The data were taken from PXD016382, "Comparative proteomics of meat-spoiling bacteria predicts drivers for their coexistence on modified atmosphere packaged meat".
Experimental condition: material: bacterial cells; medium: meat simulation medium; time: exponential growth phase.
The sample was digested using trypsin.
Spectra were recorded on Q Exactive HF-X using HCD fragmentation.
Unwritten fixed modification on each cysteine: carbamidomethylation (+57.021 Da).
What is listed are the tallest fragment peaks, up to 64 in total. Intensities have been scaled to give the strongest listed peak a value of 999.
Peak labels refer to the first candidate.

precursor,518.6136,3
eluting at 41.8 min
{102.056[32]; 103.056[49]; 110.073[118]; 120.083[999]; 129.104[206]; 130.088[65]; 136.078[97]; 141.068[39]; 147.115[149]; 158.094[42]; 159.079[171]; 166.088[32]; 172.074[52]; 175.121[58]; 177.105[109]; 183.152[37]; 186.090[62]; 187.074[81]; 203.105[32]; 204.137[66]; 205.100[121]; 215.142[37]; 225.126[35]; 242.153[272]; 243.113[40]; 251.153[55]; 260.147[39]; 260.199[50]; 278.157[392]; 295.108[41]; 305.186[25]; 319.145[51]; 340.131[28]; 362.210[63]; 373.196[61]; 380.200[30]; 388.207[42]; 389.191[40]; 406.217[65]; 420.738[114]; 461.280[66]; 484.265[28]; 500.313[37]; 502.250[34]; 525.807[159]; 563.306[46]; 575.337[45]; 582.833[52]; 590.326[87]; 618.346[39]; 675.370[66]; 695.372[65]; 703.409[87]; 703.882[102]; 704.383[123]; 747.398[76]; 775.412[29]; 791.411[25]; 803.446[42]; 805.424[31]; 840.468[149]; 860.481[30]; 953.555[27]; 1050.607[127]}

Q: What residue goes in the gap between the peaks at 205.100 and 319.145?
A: Subtraction gives 114.045, which matches the residue mass of asparagine (N) (114.043).

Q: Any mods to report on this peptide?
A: The answer is no.

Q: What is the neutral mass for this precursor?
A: Evaluating 3 × (m/z − 1.00728) gives 1552.819 Da.

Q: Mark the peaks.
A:
* 147.115 = y1
* 204.137 = y2
* 305.186 = y3
* 362.210 = y4
* 461.280 = y5
* 590.326 = y6
* 703.409 = y7
* 840.468 = y8
* 420.738 = y8²⁺
* 953.555 = y9
* 1050.607 = y10
* 525.807 = y10²⁺
* 582.833 = y11²⁺
* 618.346 = y12²⁺
* 675.370 = y13²⁺
* 703.882 = y14²⁺
* 205.100 = b2
* 319.145 = b3
* 129.104 = y1-H2O
* 130.088 = y1-NH3
* 695.372 = y14-NH3²⁺
* 177.105 = a2
* 141.068 = GT-H2O internal
* 158.094 = NA-CO internal
* 159.079 = GT internal
* 172.074 = GN internal
* 186.090 = NA internal
* 243.113 = GNA internal
* 251.153 = IH internal
* 380.200 = HIE internal
* 102.056 = imm. E
* 110.073 = imm. H
* 120.083 = imm. F
* 704.383 = y14²⁺ isotope

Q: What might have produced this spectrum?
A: FGNANPIHIEVGTGK
Estimated probability: 0.99